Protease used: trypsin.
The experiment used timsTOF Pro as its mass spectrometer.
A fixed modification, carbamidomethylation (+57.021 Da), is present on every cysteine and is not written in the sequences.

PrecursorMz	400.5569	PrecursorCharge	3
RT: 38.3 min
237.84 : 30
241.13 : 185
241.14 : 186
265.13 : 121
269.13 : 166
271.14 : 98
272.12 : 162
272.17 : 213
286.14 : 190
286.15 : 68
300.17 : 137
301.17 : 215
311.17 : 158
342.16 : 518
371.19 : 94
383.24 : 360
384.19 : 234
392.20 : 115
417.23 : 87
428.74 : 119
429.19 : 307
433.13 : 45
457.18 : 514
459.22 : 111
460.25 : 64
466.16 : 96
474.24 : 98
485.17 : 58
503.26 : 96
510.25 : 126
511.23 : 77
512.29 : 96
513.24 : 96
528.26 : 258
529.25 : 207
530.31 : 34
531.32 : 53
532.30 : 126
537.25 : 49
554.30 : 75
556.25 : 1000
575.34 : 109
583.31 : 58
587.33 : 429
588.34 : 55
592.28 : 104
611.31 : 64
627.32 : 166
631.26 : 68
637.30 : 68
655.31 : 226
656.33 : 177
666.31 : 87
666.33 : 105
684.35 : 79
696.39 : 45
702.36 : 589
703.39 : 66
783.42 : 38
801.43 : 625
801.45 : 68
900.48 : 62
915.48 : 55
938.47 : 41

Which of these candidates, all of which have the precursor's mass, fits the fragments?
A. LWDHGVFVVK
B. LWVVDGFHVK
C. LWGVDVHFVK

Best fit: B

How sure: confident, 99%
Annotation: 272.17 is a2; 300.17 is b2; 342.16 is int. GFH; 371.19 is int. VVDG; 383.24 is y3; 530.31 is y4; 587.33 is y5; 684.35 is y6-H2O; 702.36 is y6; 783.42 is y7-H2O; 801.43 is y7; 900.48 is y8